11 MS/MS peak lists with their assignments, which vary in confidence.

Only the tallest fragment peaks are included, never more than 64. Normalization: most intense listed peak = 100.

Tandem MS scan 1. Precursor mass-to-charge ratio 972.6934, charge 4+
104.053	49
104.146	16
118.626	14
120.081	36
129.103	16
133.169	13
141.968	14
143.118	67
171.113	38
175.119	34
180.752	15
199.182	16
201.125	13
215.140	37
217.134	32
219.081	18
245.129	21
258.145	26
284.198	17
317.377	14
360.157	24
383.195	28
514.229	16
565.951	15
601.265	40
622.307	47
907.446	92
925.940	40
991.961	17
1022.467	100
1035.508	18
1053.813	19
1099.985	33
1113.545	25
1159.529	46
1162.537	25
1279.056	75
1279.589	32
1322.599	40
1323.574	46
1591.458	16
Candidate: GLSTADVSPN(deam)GIMSPFDESMTSLNLYHDGIDFYHR
How sure: 0.75
Other possibilities: GLSTADVSPNGIMSPFDESMTSLN(deam)LYHDGIDFYHR (0.05)
Interpreted peaks (first sequence): 1022.467: y8, 907.446: y7, 1279.056: y21²⁺, 143.118: a2, 104.053: Imm-M, 622.307: y4, 1159.529: y9, 1322.599: y10, 601.265: internal PN(deam)GIMS, 925.940: y15²⁺, 171.113: b2, 120.081: Imm-F, 175.119: y1, 217.134: internal PF-CO, 383.195: internal PN(deam)GI, 258.145: b3, 1113.545: b12, 360.157: internal PFD, 245.129: internal PF, 219.081: internal MS, 201.125: internal LS

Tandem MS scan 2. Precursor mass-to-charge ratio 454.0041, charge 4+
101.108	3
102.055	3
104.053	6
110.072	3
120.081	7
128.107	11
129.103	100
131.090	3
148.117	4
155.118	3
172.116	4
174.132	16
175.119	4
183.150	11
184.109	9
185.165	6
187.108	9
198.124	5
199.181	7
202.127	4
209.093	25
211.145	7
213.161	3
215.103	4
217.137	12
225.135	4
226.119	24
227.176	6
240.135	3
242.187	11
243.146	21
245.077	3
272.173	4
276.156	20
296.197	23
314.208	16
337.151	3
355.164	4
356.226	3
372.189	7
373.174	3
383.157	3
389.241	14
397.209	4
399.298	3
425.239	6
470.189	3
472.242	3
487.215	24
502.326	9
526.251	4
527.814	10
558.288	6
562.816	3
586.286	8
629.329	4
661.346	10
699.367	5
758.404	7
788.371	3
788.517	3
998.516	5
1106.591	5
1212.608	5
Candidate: unassigned

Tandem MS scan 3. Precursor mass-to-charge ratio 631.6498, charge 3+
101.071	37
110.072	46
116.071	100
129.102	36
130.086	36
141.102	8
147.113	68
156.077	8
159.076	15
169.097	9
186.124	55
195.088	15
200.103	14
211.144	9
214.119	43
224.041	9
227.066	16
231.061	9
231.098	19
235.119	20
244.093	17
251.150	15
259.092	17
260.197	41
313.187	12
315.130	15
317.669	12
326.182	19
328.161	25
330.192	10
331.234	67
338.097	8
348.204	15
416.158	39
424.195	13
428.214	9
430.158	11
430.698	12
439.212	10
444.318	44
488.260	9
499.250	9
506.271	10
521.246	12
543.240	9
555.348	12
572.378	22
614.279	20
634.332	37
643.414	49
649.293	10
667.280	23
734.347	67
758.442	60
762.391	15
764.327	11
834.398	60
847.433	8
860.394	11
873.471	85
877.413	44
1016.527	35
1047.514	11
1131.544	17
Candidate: LPHGTQQDE(me)DDAQLALK
How sure: 0.90
Mods: methylation on E9 | Share of listed intensity explained: 64% | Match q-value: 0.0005
Interpreted peaks: 873.471: y8, 147.113: y1, 331.234: y3, 758.442: y7, 643.414: y6, 110.072: Imm-H, 444.318: y4, 877.413: b8, 260.197: y2, 101.071: Imm-Q, 634.332: b6, 129.102: y1-H2O, 130.086: y1-NH3, 1016.527: y9, 572.378: y5, 235.119: internal PH, 231.098: internal DE(me)-CO, 244.093: internal QD, 1131.544: y10, 259.092: internal DE(me), 348.204: b3, 195.088: internal HG, 762.391: b7, 315.130: internal DAQ, 159.076: internal GT, 200.103: internal AQ, 424.195: internal HGTQ, 430.698: b8-NH3²⁺, 317.669: b6²⁺, 313.187: internal AQL, 521.246: internal PHGTQ, 555.348: y5-NH3, 430.158: internal DDAQ, 860.394: b8-NH3, 506.271: b5, 439.212: b8²⁺, 330.192: b3-H2O, 231.061: internal DD, 211.144: b2, 488.260: b5-H2O, 428.214: internal DAQL

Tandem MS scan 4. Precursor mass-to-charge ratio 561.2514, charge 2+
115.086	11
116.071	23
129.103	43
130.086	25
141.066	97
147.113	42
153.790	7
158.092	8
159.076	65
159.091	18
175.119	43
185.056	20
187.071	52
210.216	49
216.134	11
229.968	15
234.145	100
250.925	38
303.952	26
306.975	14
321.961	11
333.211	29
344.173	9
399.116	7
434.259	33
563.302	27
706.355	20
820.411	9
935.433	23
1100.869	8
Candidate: ADDNE(me)ETVSK
How sure: 0.85
Mods: methylation on E5 | Share of listed intensity explained: 55% | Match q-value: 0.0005
Interpreted peaks: 234.145: y2, 159.076: a2, 187.071: b2, 129.103: y1-H2O, 147.113: y1, 434.259: y4, 333.211: y3, 563.302: y5, 130.086: y1-NH3, 935.433: y8, 706.355: y6, 216.134: y2-H2O, 820.411: y7, 399.116: b4-NH3

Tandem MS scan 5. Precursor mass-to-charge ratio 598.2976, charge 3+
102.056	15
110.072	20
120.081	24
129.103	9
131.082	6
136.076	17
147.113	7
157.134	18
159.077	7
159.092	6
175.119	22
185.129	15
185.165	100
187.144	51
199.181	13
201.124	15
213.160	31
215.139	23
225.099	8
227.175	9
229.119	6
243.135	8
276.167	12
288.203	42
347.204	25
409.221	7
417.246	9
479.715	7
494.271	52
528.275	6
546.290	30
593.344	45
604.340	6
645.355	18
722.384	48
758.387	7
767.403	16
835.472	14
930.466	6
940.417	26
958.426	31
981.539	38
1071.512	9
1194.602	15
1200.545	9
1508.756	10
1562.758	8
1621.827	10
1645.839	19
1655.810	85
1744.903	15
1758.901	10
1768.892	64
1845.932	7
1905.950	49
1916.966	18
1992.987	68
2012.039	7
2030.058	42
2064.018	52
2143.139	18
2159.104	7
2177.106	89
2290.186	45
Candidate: unassigned

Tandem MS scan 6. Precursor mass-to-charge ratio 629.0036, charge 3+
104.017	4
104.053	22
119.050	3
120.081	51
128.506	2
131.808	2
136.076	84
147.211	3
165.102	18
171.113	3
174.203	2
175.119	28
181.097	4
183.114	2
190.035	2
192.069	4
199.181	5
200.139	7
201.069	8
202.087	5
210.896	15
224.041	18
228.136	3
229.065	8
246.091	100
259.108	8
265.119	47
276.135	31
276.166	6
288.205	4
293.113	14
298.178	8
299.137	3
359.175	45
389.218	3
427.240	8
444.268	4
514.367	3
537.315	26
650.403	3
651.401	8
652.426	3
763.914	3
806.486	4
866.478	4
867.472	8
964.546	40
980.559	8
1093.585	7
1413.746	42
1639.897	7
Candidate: MNLIPTVIE(me)QTNRGER
How sure: 0.15
Other possibilities: MNLIPTVIEQTNRGE(me)R (0.15); MNLIPTVIEQTNR(me)GER (0.10)
Interpreted peaks (first sequence): 246.091: b2, 359.175: b3, 1413.746: y12, 175.119: y1, 104.053: Imm-M, 298.178: internal PTV, 229.065: b2-NH3, 181.097: y3²⁺, 763.914: y13²⁺

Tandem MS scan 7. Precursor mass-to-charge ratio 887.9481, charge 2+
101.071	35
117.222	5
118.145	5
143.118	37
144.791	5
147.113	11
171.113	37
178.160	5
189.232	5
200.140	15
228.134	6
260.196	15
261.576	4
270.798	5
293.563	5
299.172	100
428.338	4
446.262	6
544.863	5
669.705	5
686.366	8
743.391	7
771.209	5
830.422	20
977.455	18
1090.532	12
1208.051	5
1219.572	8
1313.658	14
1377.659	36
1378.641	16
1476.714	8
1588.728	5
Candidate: GIQVGTEIM(ox)SGPE(me)ADIK
How sure: 0.85
Mods: oxidation on M9 and methylation on E13 | Share of listed intensity explained: 82% | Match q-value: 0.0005
Interpreted peaks: 299.172: b3, 143.118: a2, 171.113: b2, 1377.659: y13, 101.071: Imm-Q, 830.422: y8, 977.455: y9, 200.140: internal QV-CO, 260.196: y2, 1313.658: y13-CH4SO, 1090.532: y10, 147.113: y1, 1476.714: y14, 686.366: y6, 1219.572: y11, 743.391: y7, 228.134: internal QV, 446.262: y4

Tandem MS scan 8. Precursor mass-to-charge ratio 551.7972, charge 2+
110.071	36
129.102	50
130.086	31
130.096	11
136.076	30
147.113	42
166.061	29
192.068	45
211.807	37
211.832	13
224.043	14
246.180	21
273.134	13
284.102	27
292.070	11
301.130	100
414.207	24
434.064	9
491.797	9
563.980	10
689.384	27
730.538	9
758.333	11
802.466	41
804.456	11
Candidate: YHLSGE(me)GVVK
How sure: 0.85
Mods: methylation on E6 | Share of listed intensity explained: 63% | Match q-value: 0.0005
Interpreted peaks: 301.130: b2, 129.102: y1-H2O, 147.113: y1, 802.466: y8, 110.071: Imm-H, 130.086: y1-NH3, 136.076: Imm-Y, 689.384: y7, 414.207: b3, 246.180: y2, 273.134: a2

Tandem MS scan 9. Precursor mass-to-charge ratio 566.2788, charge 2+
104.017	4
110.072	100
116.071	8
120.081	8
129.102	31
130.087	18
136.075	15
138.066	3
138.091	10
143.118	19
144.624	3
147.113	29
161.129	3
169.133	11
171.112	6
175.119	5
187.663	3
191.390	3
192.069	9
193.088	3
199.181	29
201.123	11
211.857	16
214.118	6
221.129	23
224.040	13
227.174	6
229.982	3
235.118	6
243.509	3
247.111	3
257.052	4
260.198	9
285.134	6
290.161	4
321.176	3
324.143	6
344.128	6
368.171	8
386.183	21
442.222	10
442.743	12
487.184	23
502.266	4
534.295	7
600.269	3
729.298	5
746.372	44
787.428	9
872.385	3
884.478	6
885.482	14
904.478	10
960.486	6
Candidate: TFHPDME(me)IK
How sure: 0.90
Mods: methylation on E7 | Share of listed intensity explained: 56% | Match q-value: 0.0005
Interpreted peaks: 110.072: Imm-H, 746.372: y6, 129.102: y1-H2O, 147.113: y1, 221.129: a2, 487.184: internal PDME(me), 386.183: b3, 130.087: y1-NH3, 442.222: y7²⁺, 260.198: y2, 120.081: Imm-F, 368.171: b3-H2O, 534.295: y4, 285.134: internal FH, 344.128: internal PDM, 235.118: internal HP, 729.298: b6, 600.269: internal PDME(me)I

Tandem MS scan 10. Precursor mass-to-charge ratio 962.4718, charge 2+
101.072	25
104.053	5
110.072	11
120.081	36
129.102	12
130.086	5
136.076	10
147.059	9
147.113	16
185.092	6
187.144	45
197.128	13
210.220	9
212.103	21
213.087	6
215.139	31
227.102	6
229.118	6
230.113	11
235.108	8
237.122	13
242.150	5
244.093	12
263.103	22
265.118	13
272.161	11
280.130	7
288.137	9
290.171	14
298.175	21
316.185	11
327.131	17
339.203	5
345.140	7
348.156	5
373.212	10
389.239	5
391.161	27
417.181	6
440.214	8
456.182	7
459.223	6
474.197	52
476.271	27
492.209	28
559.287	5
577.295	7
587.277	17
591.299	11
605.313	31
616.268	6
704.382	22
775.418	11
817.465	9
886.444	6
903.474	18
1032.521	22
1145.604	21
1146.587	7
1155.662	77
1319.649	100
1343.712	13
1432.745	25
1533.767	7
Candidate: FDQTIC[+71.0371]LEQAVESVE[+14.0157]K
How sure: 0.40
Interpreted peaks: 474.197: b4-H2O, 187.144: internal TI-CO, 120.081: Imm-F, 215.139: internal TI, 605.313: y5, 492.209: b4, 476.271: y4, 391.161: b3, 101.072: Imm-Q, 1432.745: y12, 263.103: b2, 704.382: y6, 1032.521: y9, 212.103: internal QT-H2O, 1145.604: y10, 903.474: y8, 587.277: b5-H2O, 327.131: internal DQT-H2O, 147.113: y1, 290.171: y2, 197.128: internal TI-H2O, 129.102: y1-H2O, 244.093: internal DQ, 272.161: y2-H2O, 230.113: internal QT, 775.418: y7, 288.137: internal IC[+71.0371], 235.108: a2, 345.140: internal DQT, 229.118: internal VE, 417.181: internal C[+71.0371]LE, 886.444: y8-NH3, 389.239: y3, 130.086: y1-NH3

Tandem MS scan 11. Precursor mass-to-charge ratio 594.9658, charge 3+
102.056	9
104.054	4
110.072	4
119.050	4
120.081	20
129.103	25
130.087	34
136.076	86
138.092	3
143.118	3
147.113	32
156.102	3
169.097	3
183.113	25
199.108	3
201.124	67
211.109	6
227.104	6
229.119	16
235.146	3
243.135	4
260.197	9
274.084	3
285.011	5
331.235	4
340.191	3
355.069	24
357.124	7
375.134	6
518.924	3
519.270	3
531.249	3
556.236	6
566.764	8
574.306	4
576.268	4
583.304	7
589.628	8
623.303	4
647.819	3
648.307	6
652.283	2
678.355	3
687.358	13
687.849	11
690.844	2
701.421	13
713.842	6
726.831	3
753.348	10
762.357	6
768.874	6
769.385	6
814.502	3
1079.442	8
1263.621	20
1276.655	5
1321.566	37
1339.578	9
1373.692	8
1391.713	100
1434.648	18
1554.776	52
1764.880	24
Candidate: EVYPELAEQLELAIK with a calcium ion in place of two protons (+37.947 Da); the site is not settled
How sure: 0.90
Interpreted peaks: 1391.713: y12, 136.076: Imm-Y, 201.124: a2, 1554.776: y13, 1321.566: b11-H2O, 130.087: y1-NH3, 147.113: y1, 129.103: y1-H2O, 1434.648: b12-H2O, 229.119: b2, 687.358: y12-H2O²⁺, 687.849: y12-NH3²⁺, 260.197: y2, 1339.578: b11, 102.056: a1, 1079.442: b9-H2O, 1373.692: y12-H2O, 227.104: internal PE, 769.385: y13-NH3²⁺, 211.109: b2-H2O, 1276.655: y11-H2O, 243.135: internal EL, 574.306: y10-H2O²⁺, 331.235: y3, 199.108: internal PE-CO, 814.502: y7

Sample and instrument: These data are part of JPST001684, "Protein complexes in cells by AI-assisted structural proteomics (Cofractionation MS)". The sample under study is from Bacillus subtilis subsp. subtilis str. 168. The proteins were cleaved with trypsin. Mass spectrometer used: Q Exactive.